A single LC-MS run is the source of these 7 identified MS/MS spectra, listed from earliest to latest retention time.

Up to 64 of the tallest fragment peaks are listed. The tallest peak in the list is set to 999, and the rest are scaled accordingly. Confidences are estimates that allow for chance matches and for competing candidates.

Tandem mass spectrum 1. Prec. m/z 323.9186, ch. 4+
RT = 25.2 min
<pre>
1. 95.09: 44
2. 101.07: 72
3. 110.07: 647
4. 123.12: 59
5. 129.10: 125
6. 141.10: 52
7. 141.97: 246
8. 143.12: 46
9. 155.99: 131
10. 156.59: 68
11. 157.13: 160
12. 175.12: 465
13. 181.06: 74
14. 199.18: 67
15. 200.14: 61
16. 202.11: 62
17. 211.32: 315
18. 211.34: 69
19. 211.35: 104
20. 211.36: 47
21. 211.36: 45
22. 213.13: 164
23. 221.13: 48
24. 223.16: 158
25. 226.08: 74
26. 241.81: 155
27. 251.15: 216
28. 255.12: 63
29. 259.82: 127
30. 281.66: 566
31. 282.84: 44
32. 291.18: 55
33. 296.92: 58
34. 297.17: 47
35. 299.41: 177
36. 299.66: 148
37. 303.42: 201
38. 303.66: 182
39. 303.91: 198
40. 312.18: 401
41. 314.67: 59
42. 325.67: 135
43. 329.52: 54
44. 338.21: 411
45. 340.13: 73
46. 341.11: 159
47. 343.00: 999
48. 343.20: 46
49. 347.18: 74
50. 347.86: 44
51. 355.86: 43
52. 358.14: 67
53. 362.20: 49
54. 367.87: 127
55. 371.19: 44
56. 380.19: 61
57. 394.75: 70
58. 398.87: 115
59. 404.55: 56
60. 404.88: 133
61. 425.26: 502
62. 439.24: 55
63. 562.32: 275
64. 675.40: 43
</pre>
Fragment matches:
  101.07 a1
  110.07 immonium H
  156.59 y2++
  175.12 y1
  213.13 y3++
  223.16 LH-CO internal
  226.08 b2-NH3
  251.15 LH internal
  281.66 y4++
  312.18 y2
  338.21 y5++
  340.13 b3-H2O
  341.11 b3-NH3
  358.14 b3
  394.75 y6++
  425.26 y3
  562.32 y4
  675.40 y5
Plausible peptides:
1. QNDM[Oxidation]ILHLHR 99%

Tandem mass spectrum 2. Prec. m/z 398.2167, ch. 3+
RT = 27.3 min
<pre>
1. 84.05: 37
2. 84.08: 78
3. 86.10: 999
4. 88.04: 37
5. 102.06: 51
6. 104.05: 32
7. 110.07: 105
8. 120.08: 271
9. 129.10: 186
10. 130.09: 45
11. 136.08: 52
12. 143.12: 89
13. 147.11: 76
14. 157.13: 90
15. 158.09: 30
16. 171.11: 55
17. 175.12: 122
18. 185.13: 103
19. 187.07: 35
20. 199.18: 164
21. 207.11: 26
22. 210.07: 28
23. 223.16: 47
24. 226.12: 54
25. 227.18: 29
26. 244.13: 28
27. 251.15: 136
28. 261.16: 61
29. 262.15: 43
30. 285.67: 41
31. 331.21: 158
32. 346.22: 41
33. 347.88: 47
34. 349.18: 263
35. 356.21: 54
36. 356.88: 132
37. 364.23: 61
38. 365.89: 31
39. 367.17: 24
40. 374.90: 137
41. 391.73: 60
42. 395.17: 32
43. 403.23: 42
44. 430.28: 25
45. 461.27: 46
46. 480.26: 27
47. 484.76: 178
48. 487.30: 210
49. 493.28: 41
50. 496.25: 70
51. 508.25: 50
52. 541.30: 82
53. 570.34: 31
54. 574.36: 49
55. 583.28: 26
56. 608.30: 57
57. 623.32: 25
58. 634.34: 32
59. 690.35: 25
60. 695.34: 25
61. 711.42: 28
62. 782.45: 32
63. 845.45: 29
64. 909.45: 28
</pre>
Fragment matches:
  86.10 immonium L/I
  104.05 immonium M
  157.13 a2
  158.09 y1-NH3
  175.12 y1
  185.13 b2
  331.21 y3
  430.28 y4
  487.30 y5
  496.25 y10-NH3++
  541.30 b6-H2O
  570.34 y6-CH4SO
  634.34 y6
  845.45 y9-CH4SO
  909.45 y9
Plausible peptides:
1. IAVSSTM[Oxidation]GVGVR 99%
Protein's organism: Cupriavidus necator
Further peaks fit a co-eluting peptide: ILGEAHITVNK, 3+, precursor 398.90. Ions: y1 147.11, b2 227.18, y2 261.16, y4 461.27, y5 574.36, y6 711.42, y7 782.45

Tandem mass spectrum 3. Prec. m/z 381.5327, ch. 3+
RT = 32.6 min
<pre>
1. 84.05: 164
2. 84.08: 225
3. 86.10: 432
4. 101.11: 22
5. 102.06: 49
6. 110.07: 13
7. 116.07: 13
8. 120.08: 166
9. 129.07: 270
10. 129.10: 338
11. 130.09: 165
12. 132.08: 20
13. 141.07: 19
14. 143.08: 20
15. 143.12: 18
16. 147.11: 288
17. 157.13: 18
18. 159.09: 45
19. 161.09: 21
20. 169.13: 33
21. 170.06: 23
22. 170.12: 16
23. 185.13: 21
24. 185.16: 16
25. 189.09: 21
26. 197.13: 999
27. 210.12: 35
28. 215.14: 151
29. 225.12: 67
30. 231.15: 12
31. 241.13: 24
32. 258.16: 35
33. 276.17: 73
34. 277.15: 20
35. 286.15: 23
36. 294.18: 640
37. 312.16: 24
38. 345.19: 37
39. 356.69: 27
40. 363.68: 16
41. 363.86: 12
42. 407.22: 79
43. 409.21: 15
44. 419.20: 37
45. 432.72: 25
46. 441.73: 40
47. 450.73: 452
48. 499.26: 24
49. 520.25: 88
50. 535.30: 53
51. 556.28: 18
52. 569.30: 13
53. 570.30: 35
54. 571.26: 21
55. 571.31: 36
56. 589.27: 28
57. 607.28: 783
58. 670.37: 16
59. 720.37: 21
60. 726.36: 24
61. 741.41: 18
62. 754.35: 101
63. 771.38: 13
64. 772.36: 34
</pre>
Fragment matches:
  84.05 immonium E-H2O
  84.08 immonium K-NH3
  86.10 immonium L/I
  101.11 immonium K
  102.06 a1
  120.08 immonium F
  129.10 y1-H2O
  130.09 y1-NH3
  147.11 y1
  161.09 ST-CO internal
  189.09 ST internal
  215.14 a2
  225.12 b2-H2O
  276.17 y2-H2O
  277.15 y2-NH3
  294.18 y2
  312.16 b3-H2O
  345.19 STR internal
  356.69 y5++
  407.22 y6++
  409.21 y3
  419.20 RFD internal
  441.73 y7-H2O++
  450.73 y7++
  520.25 TRFD internal
  556.28 y4
  569.30 b5-H2O
Plausible peptides:
1. EISTRFDFK 99%
Protein's organism: Cupriavidus necator

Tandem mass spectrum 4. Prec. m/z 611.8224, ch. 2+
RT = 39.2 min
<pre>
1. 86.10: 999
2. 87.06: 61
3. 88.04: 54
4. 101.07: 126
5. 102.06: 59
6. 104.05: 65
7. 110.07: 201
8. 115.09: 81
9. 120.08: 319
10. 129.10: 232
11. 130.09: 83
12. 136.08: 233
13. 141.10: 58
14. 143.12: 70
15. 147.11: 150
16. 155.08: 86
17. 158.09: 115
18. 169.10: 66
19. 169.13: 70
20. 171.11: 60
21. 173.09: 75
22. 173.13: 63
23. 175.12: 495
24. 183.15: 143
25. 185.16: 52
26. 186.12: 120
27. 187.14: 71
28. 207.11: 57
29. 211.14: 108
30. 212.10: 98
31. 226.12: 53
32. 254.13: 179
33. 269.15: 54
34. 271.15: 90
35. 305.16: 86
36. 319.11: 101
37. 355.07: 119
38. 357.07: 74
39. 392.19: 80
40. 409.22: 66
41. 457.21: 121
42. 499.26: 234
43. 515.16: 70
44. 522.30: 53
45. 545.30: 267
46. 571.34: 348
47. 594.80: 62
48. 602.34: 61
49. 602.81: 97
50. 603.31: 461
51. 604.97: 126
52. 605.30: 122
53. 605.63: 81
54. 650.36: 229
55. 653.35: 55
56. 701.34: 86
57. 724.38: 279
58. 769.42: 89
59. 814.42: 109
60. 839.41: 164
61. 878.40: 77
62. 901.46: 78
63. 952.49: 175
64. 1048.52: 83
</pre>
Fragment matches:
  86.10 immonium L/I
  87.06 a1
  88.04 immonium D
  104.05 immonium M
  120.08 immonium F
  158.09 y1-NH3
  175.12 y1
  254.13 b2-NH3
  271.15 b2
  305.16 y2-NH3
  392.19 y3-NH3
  409.22 y3
  499.26 b4
  522.30 y4
  602.81 parent-H2O++
  603.31 parent-NH3++
  653.35 y5
  701.34 b6
  724.38 y6
  814.42 b7
  839.41 y7
  901.46 b8
  952.49 y8
  1048.52 b9
Plausible peptides:
1. NRLDAMISFR 99%
Protein's organism: Cupriavidus necator

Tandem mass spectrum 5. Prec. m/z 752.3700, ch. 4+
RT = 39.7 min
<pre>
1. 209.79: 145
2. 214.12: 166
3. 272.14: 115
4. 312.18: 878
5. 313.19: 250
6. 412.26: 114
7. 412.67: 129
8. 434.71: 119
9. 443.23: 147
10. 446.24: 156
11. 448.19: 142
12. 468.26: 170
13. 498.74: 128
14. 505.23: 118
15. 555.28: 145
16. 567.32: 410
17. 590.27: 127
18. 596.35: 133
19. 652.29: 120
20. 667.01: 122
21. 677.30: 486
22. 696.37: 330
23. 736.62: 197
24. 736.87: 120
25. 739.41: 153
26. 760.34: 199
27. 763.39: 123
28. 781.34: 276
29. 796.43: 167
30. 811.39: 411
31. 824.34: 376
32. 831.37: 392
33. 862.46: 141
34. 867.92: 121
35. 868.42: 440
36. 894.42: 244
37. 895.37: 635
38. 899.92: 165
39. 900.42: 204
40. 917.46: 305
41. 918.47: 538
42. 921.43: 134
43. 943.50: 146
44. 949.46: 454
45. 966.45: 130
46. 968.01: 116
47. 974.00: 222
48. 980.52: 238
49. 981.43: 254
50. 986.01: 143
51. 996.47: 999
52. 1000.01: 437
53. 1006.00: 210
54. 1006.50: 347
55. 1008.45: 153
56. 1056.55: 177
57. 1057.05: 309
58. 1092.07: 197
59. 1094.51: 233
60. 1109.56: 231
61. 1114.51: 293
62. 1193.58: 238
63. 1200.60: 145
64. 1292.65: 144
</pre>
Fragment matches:
  272.14 b2
  312.18 y2
  412.67 y6++
  434.71 b8++
  448.19 y7++
  468.26 b4
  498.74 b9++
  555.28 b10++
  567.32 b5
  590.27 y4
  667.01 b17+++
  677.30 y5
  696.37 b6
  739.41 b13++
  760.34 y6-CH4SO
  811.39 b7
  824.34 y6
  831.37 y7-CH4SO
  867.92 y14-CH4SO++
  868.42 b8
  895.37 y7
  899.92 y14++
  900.42 y14++ isotope
  917.46 y15-CH4SO++
  918.47 b16++
  949.46 y15++
  974.00 y16-CH4SO++
  996.47 b9
  1000.01 b17++
  1006.00 y16++
  1006.50 y16++ isotope
  1008.45 y8
  1056.55 b18++
  1057.05 b18++ isotope
  1092.07 b19++
  1109.56 b10
Plausible peptides:
1. DRPVVEDGQIVIRPM[Oxidation]NYLAM[Oxidation]SYDHR 99%
Protein's organism: Cupriavidus necator

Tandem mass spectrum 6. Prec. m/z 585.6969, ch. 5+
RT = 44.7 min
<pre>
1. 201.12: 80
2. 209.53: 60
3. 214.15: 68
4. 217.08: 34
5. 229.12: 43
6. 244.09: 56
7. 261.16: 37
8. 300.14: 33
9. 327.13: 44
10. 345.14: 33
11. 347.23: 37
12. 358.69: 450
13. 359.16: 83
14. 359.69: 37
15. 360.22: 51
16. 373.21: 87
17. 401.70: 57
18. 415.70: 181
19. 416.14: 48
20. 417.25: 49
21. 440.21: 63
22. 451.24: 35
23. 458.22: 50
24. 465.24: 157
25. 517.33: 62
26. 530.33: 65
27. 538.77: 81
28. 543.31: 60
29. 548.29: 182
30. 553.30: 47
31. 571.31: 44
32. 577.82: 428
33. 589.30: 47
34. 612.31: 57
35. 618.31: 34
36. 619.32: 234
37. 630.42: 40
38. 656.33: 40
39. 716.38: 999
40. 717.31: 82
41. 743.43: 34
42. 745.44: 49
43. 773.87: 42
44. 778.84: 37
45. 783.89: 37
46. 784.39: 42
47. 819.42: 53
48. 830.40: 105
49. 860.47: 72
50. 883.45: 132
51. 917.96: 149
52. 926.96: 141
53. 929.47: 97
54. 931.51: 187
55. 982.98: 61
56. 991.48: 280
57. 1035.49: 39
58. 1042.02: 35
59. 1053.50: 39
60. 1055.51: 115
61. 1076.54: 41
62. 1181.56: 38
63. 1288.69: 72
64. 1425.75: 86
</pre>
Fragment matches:
  217.08 SE internal
  244.09 DQ internal
  300.14 PAM internal
  327.13 QSE-H2O internal
  345.14 QSE internal
  358.69 y6++
  359.16 b5++
  415.70 b6++
  417.25 y3
  465.24 b7++
  538.77 b8++
  548.29 y4
  589.30 b14+++
  618.31 b15+++
  619.32 y5
  716.38 y6
  717.31 b5
  819.42 b13++
  830.40 b6
  883.45 b14++
  917.96 b15-H2O++
  926.96 b15++
  929.47 b7
  982.98 b16-NH3++
  991.48 b16++
  1055.51 b17++
  1076.54 b8
  1288.69 b10
  1425.75 b11
Plausible peptides:
1. MRHYEIVFIVHPDQSEQVPAMIER 99%
Protein's organism: Cupriavidus necator

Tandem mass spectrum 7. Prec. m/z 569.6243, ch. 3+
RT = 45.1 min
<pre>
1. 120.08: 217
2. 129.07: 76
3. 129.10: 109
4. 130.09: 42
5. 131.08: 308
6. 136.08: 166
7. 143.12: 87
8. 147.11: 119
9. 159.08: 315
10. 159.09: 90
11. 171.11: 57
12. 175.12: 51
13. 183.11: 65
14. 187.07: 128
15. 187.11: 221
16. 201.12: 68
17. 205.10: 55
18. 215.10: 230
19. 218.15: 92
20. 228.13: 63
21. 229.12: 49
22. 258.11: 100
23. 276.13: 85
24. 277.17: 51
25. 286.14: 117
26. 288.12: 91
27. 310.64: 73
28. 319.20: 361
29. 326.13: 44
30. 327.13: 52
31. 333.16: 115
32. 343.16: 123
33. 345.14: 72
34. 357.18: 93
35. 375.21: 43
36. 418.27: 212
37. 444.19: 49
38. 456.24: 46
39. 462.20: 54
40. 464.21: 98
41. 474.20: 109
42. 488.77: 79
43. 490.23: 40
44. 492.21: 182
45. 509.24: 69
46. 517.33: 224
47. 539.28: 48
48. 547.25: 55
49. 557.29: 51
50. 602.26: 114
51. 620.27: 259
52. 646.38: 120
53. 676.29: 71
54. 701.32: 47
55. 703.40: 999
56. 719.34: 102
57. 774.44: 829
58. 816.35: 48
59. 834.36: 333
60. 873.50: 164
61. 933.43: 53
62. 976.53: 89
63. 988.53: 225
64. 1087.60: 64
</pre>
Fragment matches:
  120.08 immonium F
  129.07 AG internal
  129.10 y1-H2O
  130.09 y1-NH3
  131.08 a2
  143.12 VA-CO internal
  147.11 y1
  159.08 b2
  171.11 VA internal
  187.07 EG internal
  187.11 VD-CO internal
  201.12 y2-NH3
  205.10 GF internal
  215.10 VD internal
  218.15 y2
  228.13 QV internal
  229.12 EV internal
  258.11 AEG internal
  276.13 FQ internal
  286.14 DVA internal
  288.12 b3
  319.20 y3
  327.13 b4-H2O
  333.16 GFQ internal
  343.16 QVD internal
  345.14 b4
  357.18 VAGE internal
  375.21 FQV internal
  418.27 y4
  462.20 EGFQ internal
  464.21 a5
  474.20 b5-H2O
  490.23 FQVD internal
  492.21 b5
  517.33 y5
  602.26 b6-H2O
  620.27 b6
  646.38 y6
  701.32 b7-H2O
  703.40 y7
  719.34 b7
  774.44 y8
  816.35 b8-H2O
  834.36 b8
  873.50 y9
  933.43 b9
  988.53 y10
  1087.60 y11
Plausible peptides:
1. SAEGFQVDVAGEVVTAK 99%
Protein's organism: Cupriavidus necator

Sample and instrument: Sampled organism(s): Cupriavidus necator H16. Experimental condition: strain: H16 (DSM 428); genome: GCA_000009285.2; material: whole cells; setting: chemostat steady state; medium: minimal medium, ammonium limitation (fructose carbon source); dilution rate: 0.20 per hour. Proteolysis was carried out with trypsin. Setup: Q Exactive HF, HCD.